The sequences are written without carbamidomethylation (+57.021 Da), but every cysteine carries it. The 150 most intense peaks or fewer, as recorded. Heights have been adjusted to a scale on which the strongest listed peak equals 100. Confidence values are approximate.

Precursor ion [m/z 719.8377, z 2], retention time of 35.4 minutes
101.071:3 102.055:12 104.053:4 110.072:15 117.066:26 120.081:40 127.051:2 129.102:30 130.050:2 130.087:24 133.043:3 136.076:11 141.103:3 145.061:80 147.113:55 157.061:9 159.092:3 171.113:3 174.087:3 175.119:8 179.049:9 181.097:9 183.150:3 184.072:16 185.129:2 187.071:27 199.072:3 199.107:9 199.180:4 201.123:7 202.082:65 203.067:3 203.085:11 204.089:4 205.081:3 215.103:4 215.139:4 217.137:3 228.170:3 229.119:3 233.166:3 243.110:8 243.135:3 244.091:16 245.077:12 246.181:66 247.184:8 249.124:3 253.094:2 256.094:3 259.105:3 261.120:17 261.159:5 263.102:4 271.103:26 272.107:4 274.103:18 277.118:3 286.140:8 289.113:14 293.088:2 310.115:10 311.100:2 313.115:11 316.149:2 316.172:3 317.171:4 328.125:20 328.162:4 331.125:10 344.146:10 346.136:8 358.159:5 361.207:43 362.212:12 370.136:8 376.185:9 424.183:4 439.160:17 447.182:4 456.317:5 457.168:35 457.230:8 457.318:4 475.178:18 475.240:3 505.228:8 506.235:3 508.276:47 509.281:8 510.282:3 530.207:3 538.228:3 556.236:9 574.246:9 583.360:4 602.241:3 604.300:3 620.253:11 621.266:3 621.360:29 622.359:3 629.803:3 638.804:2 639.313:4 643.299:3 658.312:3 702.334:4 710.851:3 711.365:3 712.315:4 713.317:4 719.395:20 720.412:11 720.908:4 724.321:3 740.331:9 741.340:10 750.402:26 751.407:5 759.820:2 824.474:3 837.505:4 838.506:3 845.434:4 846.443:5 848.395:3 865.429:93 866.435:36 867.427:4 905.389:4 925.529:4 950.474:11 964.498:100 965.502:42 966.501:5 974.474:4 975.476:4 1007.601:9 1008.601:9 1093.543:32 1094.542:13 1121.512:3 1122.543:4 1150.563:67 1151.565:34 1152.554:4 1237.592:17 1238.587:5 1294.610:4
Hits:
1. SGGSGEVDELFDVK | 0.99
Mods: none
Elemental formula: C61H95N15O25
Theoretical neutral mass: 1437.6624 Da
Protein match: Coatomer subunit epsilon (COPE, O14579)
Taxon: Homo sapiens
Peak annotations:
102.06 imm E
117.07 a2
120.08 imm F
127.05 b2-H2O
129.10 y1-H2O
130.09 y1-NH3
145.06 b2
147.11 y1
174.09 a3
184.07 b3-H2O
187.07 int(GE)
201.12 int(EV-CO)
202.08 b3
203.09 b3 isotope
204.09 b3 2nd isotope
215.10 int(VD)
215.14 int(EL-CO)
228.17 y2-H2O
229.12 int(EV)
233.17 int(LF-CO)
243.14 int(EL)
245.08 int(DE)
246.18 y2
247.18 y2 isotope
256.09 int(SGE-H2O)
259.11 int(GGSG)
261.12 a4
261.16 int(LF)
263.10 int(FD)
271.10 b4-H2O
272.11 b4-H2O isotope
274.10 int(SGE)
286.14 int(GEV)
289.11 b4
328.13 b5-H2O
331.13 int(GSGE)
344.15 int(EVD)
346.14 b5
358.16 int(DEL)
361.21 y3
362.21 y3 isotope
376.19 int(LFD)
447.18 a6
457.17 b6-H2O
457.23 int(VDEL)
475.18 b6
505.23 int(DELF)
506.24 int(DELF) isotope
508.28 y4
509.28 y4 isotope
510.28 y4 2nd isotope
556.24 b7-H2O
574.25 b7
621.36 y5
622.36 y5 isotope
638.80 y12-H2O++
750.40 y6
751.41 y6 isotope
848.40 y7-NH3
865.43 y7
866.44 y7 isotope
964.50 y8
965.50 y8 isotope
966.50 y8 2nd isotope
1093.54 y9
1094.54 y9 isotope
1150.56 y10
1151.57 y10 isotope
1237.59 y11
1238.59 y11 isotope
1294.61 y12

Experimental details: The analysed material came from Homo sapiens. The sample: run type: fraction series; strain: Hep3B; material: cells; health: hepatocellular carcinoma; method: Q Exactive, data-dependent LC-MS/MS; fraction: fraction 19. Fragmentation used: HCD.